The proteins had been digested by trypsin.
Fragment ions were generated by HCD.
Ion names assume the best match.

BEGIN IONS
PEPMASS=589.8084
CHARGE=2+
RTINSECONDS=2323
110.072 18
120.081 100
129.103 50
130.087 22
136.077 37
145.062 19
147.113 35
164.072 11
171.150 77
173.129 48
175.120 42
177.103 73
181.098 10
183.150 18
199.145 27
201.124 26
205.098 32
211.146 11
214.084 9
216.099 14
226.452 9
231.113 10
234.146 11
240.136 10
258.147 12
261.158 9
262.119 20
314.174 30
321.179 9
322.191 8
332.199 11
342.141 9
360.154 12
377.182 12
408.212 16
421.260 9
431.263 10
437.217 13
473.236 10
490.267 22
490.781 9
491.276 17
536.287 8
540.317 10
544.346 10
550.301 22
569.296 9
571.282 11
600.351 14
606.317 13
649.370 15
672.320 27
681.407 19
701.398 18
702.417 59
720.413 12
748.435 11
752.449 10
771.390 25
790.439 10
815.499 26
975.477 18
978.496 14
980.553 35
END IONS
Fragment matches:
mz,ion
147.113,y1 +K
606.317,y6
790.439,y8 +AI
978.496,y10 +GM
201.124,b2 +SI
258.147,b3 +G
129.103,y1-H2O
130.087,y1-NH3
240.136,b3-H2O
173.129,a2
Candidate sequences:
  SIGMAISSDGLK (confidence 90%)
Calculated monoisotopic mass: 1177.6013 Da | Precursor error: +0.8 ppm | Matched intensity: 18% | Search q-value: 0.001 | Measured neutral mass: 1177.602 Da | Order not shown by the fragments: S1-I2, A5-I6, S7-L11
Further peaks fit a co-eluting peptide: VVDLAHLVANK [z=2] - b2 199.145, y2 261.158, b3 314.174, y4 431.263, y5 544.346, y6 681.407, b7 748.435, y7 752.449, y9 980.553